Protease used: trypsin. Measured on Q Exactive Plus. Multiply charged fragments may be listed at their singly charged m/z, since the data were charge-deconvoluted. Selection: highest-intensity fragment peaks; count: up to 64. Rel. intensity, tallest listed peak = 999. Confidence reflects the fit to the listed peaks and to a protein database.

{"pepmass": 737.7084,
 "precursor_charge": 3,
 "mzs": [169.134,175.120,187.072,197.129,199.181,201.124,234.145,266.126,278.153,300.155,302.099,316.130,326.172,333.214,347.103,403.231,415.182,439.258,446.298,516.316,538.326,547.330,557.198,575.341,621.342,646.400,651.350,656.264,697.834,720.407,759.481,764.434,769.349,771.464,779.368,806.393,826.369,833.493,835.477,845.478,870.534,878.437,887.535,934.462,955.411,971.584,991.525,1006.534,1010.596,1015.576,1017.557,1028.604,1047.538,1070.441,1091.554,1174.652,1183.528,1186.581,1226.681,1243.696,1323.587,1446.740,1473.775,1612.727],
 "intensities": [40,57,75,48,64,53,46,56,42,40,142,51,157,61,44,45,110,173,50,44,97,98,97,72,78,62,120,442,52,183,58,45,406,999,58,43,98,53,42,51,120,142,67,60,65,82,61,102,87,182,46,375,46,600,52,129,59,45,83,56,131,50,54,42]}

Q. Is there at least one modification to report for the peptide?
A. Yes, namely carbamidomethylation on C3.

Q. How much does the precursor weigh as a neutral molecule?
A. It comes to 2210.103 Da, via (m/z − 1.00728) × 3.

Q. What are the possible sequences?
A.
1) HQC(cam)MVIGEDLGTVPVEIVSK | confident

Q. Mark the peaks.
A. y2 (234.145); y3 (333.214); y4 (446.298); y5 (575.341); y7 (771.464); y8 (870.534); y9 (971.584); y10 (1028.604); b2 (266.126); b4 (557.198); b5 (656.264); b6 (769.349); b7 (826.369); b8 (955.411); b9 (1070.441); b10 (1183.528); y10-H2O (1010.596); b12-H2O (1323.587); internal VP-CO (169.134); internal GE (187.072); internal VP (197.129); internal TV (201.124); internal IGE (300.155); internal GED (302.099); internal PVE (326.172); internal IGED (415.182); internal PVEI (439.258); internal PVEIV (538.326)